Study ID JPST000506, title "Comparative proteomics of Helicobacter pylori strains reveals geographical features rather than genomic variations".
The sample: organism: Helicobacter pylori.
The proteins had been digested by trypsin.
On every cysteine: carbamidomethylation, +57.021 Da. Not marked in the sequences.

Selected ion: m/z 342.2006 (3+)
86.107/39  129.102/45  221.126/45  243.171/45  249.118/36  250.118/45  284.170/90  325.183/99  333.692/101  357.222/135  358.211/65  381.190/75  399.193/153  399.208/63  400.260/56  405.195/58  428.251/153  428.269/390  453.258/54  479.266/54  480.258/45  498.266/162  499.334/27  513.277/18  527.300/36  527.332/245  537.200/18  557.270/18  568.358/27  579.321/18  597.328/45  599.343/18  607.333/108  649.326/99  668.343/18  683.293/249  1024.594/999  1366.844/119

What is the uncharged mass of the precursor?
A neutral mass of 1023.580 Da follows from (m/z − 1.00728) × 3.

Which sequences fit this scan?
  RSLAVVN[Deamidated]HK - 98%

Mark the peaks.
y2 +HK at 284.170 | y3 +N[Deamidated] at 399.193 | y4 +V at 498.266 | y5 +V at 597.328 | b3 +RSL at 357.222 | b4 +A at 428.269 | b5 +V at 527.332 | y1-H2O at 129.102 | a5 at 499.334